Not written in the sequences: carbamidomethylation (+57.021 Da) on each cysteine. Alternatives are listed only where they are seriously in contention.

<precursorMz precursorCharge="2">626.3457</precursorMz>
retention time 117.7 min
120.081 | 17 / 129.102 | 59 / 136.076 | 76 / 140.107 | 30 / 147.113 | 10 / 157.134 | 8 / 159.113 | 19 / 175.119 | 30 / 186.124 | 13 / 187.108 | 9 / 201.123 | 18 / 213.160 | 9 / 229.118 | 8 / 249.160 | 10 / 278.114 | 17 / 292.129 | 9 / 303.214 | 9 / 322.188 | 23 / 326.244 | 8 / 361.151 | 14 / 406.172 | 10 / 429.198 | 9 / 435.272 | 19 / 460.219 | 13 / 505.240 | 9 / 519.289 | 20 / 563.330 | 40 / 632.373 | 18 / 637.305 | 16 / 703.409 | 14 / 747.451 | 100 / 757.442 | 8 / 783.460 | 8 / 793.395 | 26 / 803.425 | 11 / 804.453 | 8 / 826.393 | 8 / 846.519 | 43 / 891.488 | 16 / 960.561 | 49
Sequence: AGYNVK(prop)QLFR (high)
Molecular formula: C58H90N16O15; Theoretical neutral mass: 1250.6772 Da; Mass error: -0.2 ppm; Explained intensity: 52%; Backbone bonds with an ion: 7 of 9; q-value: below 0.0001; Measured neutral mass: 1250.677 Da; Residues whose order the peaks leave open: A1-Y3
Matched peaks: 120.08: immonium F, 136.08: immonium Y, 175.12: y1, 278.11: internal-YN, 292.13: b3, 322.19: y2, 406.17: b4, 435.27: y3, 505.24: b5, 563.33: y4, 747.45: y5, 846.52: y6, 960.56: y7

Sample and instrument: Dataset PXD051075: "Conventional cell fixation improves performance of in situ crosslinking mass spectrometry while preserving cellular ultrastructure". The study's record names Escherichia coli and Homo sapiens. Experimental condition: strain: A549; material: cells; treatment: no fixation; dose: 1 mM labeling reagent; time: 30 min labeling; medium: Ham's F-12K with 10% FBS. The sample was digested using trypsin. These are HCD spectra acquired on Orbitrap Eclipse.